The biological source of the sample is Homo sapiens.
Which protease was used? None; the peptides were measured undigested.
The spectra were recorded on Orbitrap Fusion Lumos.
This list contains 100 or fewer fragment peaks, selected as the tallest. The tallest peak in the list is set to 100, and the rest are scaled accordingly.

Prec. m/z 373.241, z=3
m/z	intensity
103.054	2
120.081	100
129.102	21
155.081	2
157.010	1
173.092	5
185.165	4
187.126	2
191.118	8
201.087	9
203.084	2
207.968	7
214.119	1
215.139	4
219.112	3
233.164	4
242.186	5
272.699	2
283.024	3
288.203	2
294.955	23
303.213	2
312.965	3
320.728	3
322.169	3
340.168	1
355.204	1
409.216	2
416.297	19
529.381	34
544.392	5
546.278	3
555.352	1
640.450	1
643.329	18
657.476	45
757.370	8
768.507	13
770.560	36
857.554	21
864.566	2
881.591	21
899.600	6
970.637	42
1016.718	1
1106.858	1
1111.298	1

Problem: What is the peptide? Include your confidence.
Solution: FAELKIKRL
Est. probability: 99%

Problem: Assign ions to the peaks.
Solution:
120.081  immonium F
173.092  int AE-CO
191.118  a2+
201.087  int AE
219.112  b2+
242.186  int LK
288.203  y2+
320.728  y5-NH3++
416.297  y3+
529.381  y4+
640.450  y5-NH3+
657.476  y5+
770.560  y6+
881.591  y7-H2O+
899.600  y7+
970.637  y8+

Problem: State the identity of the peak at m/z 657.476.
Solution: The ion observed at m/z 657.476 is y5+. It represents the last 5 residues (KIKRL), charge 1+.

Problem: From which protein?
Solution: Large ribosomal subunit protein uL30 (RPL7, P18124), residues 25 to 33.